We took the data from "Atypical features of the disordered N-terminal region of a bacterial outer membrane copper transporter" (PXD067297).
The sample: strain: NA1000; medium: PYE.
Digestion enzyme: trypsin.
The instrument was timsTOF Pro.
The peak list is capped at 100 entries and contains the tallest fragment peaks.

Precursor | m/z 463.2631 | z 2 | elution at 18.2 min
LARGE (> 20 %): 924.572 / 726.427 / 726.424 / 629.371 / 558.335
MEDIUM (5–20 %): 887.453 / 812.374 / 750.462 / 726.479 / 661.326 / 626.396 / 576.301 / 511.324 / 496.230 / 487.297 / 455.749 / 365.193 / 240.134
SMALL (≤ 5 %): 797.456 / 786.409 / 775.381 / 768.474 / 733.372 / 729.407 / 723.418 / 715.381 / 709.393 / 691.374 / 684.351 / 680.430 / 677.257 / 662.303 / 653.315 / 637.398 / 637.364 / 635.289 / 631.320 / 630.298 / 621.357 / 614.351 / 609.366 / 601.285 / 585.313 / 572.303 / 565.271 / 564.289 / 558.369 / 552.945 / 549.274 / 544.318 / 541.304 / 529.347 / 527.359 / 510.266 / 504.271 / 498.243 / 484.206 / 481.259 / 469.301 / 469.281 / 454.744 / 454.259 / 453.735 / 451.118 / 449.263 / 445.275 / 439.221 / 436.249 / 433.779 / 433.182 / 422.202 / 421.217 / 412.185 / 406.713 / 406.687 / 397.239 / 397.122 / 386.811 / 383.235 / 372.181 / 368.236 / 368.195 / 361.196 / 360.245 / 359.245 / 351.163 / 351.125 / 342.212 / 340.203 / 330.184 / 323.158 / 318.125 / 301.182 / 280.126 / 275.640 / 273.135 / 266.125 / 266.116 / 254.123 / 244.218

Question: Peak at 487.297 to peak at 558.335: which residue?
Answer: The gap amounts to 71.038; the matching residue is alanine (A) at residue mass 71.037.

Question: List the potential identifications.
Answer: QAPAAQLAR
Confidence: 0.99

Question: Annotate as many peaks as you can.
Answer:
ion	m/z
y_4	487.297
y_5	558.335
y_6	629.371
y_7	726.424
y_8	797.456
b_4	368.195
y_3-NH3	342.212
y_5-NH3	541.304
y_7-NH3	709.393
b_3-NH3	280.126
b_4-NH3	351.163
b_5-H2O	421.217
b_5-NH3	422.202
b_6-H2O	549.274
prec-H2O²⁺	454.259
APA internal	240.134

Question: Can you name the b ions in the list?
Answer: b4.

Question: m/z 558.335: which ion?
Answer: The signal at m/z 558.335 corresponds to y_5, namely the last 5 residues (AQLAR), charge 1+.

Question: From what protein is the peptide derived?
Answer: Large ribosomal subunit protein uL10 (rplJ, B8GZW1), residues 153 to 161.